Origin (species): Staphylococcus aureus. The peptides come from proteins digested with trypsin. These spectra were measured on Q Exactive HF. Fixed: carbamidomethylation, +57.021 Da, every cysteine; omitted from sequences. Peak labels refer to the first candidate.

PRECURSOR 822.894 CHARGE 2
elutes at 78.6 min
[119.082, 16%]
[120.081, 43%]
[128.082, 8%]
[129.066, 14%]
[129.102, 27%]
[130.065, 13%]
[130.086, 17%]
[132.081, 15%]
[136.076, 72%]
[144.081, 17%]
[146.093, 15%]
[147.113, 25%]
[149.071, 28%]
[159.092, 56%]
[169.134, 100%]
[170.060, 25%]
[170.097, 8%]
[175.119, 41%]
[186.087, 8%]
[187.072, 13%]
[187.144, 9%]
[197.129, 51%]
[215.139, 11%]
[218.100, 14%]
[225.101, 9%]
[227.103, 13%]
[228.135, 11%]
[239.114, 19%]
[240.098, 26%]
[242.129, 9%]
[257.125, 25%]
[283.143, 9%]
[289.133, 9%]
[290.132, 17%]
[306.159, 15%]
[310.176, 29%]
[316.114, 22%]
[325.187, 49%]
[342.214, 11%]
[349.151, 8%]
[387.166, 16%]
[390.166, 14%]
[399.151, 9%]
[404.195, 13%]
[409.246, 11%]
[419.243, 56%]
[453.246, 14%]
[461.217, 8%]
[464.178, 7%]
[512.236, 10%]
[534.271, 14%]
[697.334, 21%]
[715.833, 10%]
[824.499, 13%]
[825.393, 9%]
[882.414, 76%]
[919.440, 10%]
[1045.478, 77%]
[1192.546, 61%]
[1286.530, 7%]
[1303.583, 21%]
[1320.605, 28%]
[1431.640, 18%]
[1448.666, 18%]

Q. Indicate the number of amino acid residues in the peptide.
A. Length: 13 residues.

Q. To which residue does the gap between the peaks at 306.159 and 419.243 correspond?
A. The residue matching the gap of 113.084 is leucine or isoleucine (L/I), residue mass 113.084.

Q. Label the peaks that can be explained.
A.
175.119: y1 +R
306.159: y2 +M
419.243: y3 +I
534.271: y4 +D
697.334: y5 +Y
825.393: y6 +Q
882.414: y7 +G
1045.478: y8 +Y
1192.546: y9 +F
1320.605: y10 +Q
1448.666: y11 +Q
197.129: b2 +PV
325.187: b3 +Q
453.246: b4 +Q
289.133: y2-NH3
404.195: y6-H2O++
1303.583: y10-NH3
1431.640: y11-NH3
715.833: y11-H2O++
169.134: a2
186.087: int. GQ
228.135: int. VQ
257.125: int. QQ
349.151: int. YGQ
464.178: int. GQYD
120.081: imm. F
136.076: imm. Y

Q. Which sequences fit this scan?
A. PVQQFYGQYDIMR
Assignment confidence: 99%

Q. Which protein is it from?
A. Transcription-repair-coupling factor (mfd, Q99WA0), residues 380 to 392.

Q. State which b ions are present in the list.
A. b2, b3 and b4.